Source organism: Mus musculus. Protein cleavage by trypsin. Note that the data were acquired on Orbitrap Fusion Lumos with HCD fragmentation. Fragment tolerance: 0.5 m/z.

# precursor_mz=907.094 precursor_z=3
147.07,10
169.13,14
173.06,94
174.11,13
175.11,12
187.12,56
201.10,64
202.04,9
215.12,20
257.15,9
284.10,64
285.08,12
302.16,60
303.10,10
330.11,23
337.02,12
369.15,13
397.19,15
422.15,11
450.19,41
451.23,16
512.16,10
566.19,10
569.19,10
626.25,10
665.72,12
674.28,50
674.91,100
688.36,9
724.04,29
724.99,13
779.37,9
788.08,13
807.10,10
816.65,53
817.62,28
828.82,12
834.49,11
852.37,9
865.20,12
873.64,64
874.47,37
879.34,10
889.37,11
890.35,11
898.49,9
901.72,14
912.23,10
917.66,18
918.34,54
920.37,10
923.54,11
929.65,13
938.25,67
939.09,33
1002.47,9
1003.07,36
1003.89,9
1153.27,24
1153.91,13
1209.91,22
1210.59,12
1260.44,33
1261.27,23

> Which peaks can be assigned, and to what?
y4+ at 450.19 | y8+ at 852.37 | y12++ at 674.28 | y13++ at 724.04 | y14++ at 788.08 | y15++ at 816.65 | y16++ at 873.64 | y17++ at 938.25 | y18++ at 1002.47 | y21++ at 1153.27 | y22++ at 1209.91 | y23++ at 1260.44 | b2+ at 201.10 | b3+ at 302.16 | b3-H2O+ at 284.10 | b4-H2O+ at 397.19 | b5-H2O+ at 512.16 | a2+ at 173.06 | a7+ at 688.36 | b6-H2O+ or y10++ at 569.19 | y4+ M+1 at 451.23

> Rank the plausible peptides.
{"SLTLDGEEENGQVPLREASEDTSSR": "99%"}

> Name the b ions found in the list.
b2 and b3.

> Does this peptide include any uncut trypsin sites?
Cleavage did not occur after R16; the total is 1.

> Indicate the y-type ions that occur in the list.
y4, y8, y12, y13, y14, y15, y16, y17, y18, y21, y22 and y23.

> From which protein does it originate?
Eukaryotic translation initiation factor 2D (Eif2d, Q61211), residues 211 to 235.